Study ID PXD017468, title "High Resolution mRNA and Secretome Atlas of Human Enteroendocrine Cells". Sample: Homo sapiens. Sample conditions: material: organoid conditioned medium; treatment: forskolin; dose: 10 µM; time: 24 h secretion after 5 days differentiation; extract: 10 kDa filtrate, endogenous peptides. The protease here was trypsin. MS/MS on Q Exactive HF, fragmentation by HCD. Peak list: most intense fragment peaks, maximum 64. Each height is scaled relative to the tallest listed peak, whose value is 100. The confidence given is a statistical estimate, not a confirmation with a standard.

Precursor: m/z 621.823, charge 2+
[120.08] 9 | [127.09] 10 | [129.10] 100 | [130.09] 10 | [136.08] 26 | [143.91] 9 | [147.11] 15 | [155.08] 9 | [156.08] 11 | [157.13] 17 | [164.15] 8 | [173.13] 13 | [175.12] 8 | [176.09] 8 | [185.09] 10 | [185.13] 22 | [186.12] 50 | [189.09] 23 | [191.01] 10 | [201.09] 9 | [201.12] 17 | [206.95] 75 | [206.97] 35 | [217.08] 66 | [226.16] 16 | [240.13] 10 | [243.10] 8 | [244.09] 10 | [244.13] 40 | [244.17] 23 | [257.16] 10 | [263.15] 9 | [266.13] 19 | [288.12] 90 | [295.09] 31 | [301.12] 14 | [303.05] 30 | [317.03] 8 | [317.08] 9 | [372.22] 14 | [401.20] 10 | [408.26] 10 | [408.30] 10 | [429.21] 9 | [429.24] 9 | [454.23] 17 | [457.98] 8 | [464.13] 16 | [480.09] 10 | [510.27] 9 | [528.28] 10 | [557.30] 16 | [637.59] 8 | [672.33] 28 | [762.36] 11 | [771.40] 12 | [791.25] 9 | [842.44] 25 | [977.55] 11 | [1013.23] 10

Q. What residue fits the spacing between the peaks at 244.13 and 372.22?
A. Peak-to-peak difference 128.09; matches lysine (K), residue mass 128.09.

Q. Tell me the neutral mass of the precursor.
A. 1241.631 Da = 2 × (m/z − 1.00728).

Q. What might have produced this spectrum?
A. SEALAVDGAGKPGA (confident, 99%)

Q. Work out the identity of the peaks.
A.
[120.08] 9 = ? | [127.09] 10 = ? | [129.10] 100 = ? | [130.09] 10 = ? | [136.08] 26 = ? | [143.91] 9 = ? | [147.11] 15 = ? | [155.08] 9 = ? | [156.08] 11 = ? | [157.13] 17 = ? | [164.15] 8 = ? | [173.13] 13 = ? | [175.12] 8 = ? | [176.09] 8 = ? | [185.09] 10 = ? | [185.13] 22 = ? | [186.12] 50 = ? | [189.09] 23 = a2 | [191.01] 10 = ? | [201.09] 9 = ? | [201.12] 17 = ? | [206.95] 75 = ? | [206.97] 35 = ? | [217.08] 66 = b2 | [226.16] 16 = ? | [240.13] 10 = ? | [243.10] 8 = ? | [244.09] 10 = int(DGA) | [244.13] 40 = y3 | [244.17] 23 = ? | [257.16] 10 = int(AGK) | [263.15] 9 = ? | [266.13] 19 = ? | [288.12] 90 = b3 | [295.09] 31 = ? | [301.12] 14 = int(DGAG) | [303.05] 30 = ? | [317.03] 8 = ? | [317.08] 9 = ? | [372.22] 14 = y4 | [401.20] 10 = b4 | [408.26] 10 = ? | [408.30] 10 = ? | [429.21] 9 = ? | [429.24] 9 = y5 | [454.23] 17 = b5-H2O | [457.98] 8 = ? | [464.13] 16 = ? | [480.09] 10 = ? | [510.27] 9 = ? | [528.28] 10 = ? | [557.30] 16 = y7 | [637.59] 8 = ? | [672.33] 28 = y8 | [762.36] 11 = ? | [771.40] 12 = y9 | [791.25] 9 = ? | [842.44] 25 = y10 | [977.55] 11 = ? | [1013.23] 10 = ?